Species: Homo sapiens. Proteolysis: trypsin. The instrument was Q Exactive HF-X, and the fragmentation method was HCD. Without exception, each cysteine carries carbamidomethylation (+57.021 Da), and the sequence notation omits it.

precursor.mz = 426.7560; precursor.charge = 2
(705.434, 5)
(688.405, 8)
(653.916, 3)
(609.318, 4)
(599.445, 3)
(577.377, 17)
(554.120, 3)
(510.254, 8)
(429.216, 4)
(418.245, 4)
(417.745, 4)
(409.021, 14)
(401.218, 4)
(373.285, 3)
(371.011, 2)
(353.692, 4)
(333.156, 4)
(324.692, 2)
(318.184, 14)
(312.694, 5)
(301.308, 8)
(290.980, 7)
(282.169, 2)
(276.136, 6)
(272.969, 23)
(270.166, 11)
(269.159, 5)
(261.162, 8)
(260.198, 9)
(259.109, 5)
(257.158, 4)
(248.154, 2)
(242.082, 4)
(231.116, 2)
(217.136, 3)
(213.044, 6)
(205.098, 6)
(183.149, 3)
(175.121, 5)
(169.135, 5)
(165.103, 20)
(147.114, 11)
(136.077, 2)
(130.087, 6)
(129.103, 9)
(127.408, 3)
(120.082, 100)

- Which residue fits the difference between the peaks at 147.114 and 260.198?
  The separation is 113.084, consistent with leucine or isoleucine (L/I) at residue mass 113.084.

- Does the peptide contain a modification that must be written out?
  No, nothing to report.

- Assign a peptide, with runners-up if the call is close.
  FQGFLIK, probability 0.99

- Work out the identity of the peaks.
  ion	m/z
immonium F	120.082
y1-H2O	129.103
y1-NH3	130.087
y1	147.114
int GF	205.098
b2-NH3	259.109
y2	260.198
int FL	261.162
b2	276.136
int GFL	318.184
b3	333.156
y3	373.285
precursor-NH3++	418.245
y5	577.377
y6-NH3	688.405
y6	705.434

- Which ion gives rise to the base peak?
  m/z 120.082 represents immonium F, namely the immonium ion of phenylalanine.

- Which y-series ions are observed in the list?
  y1, y2, y3, y5 and y6.

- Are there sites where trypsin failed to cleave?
  No missed cleavages.